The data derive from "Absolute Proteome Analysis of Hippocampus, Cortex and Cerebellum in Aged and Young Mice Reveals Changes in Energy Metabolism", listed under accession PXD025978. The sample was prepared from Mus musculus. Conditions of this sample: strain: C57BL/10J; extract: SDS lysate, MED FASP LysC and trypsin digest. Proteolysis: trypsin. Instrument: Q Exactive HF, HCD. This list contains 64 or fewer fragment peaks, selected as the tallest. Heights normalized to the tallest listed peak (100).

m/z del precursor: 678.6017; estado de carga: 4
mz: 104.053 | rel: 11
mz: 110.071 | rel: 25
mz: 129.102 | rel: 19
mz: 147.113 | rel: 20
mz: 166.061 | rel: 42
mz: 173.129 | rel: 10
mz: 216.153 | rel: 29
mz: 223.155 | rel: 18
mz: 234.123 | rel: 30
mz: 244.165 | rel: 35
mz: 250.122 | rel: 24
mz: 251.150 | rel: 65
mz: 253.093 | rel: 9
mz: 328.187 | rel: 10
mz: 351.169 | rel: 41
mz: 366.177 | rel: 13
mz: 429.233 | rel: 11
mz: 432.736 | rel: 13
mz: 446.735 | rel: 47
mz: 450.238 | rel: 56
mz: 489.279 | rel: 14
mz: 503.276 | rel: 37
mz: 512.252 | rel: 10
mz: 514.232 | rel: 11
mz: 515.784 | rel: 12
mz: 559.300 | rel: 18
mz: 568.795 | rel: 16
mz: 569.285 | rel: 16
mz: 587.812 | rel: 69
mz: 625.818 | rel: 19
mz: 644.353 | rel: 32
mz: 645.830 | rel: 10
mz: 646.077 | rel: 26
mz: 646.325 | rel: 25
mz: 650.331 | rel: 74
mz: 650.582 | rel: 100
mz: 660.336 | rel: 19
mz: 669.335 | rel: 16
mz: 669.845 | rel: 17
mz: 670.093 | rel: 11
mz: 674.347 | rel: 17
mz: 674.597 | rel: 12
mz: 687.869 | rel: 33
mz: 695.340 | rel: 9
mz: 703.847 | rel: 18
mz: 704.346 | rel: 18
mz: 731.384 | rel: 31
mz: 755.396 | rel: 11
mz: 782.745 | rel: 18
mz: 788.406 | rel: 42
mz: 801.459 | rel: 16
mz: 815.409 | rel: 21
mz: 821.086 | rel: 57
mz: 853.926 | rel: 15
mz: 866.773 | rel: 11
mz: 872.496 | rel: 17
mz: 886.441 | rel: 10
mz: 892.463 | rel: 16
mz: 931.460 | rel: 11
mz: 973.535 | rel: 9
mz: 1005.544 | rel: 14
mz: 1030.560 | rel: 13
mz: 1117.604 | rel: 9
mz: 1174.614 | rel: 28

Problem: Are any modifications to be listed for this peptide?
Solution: Negative.

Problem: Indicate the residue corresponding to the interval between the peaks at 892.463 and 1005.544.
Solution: A residue mass of 113.084, that of leucine or isoleucine (L/I), matches the observed gap of 113.081.

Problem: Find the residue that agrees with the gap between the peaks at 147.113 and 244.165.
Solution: The difference is 97.052, which corresponds to proline (P), residue mass 97.053.

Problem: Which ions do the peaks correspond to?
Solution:
mz,ion
147.113,y1 +K
244.165,y2 +P
801.459,y7
872.496,y8 +A
973.535,y9 +T
1030.560,y10 +G
515.784,y10²⁺
1117.604,y11 +S
559.300,y11²⁺
1174.614,y12 +G
587.812,y12²⁺
644.353,y13²⁺ +L
687.869,y14²⁺ +S
731.384,y15²⁺ +S
788.406,y16²⁺ +N
853.926,y17²⁺ +M
782.745,y22³⁺
821.086,y23³⁺ +D
866.773,y24³⁺ +H
650.331,y24⁴⁺
251.150,b2 +IH
366.177,b3 +D
892.463,b7
446.735,b7²⁺
1005.544,b8 +L
503.276,b8²⁺
568.795,b9²⁺ +M
625.818,b10²⁺ +N
669.335,b11²⁺ +S
129.102,y1-H2O
703.847,b12-H2O²⁺
223.155,a2
674.347,precursor-NH3⁴⁺
253.093,int. HD
104.053,imm. M
110.071,imm. H
650.582,y24⁴⁺ isotope
674.597,precursor-NH3⁴⁺ isotope
704.346,b12-H2O²⁺ isotope

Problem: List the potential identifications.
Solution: IHDLREQLMNSSLGSGTASLRSNPK
Confidence: very high, 99%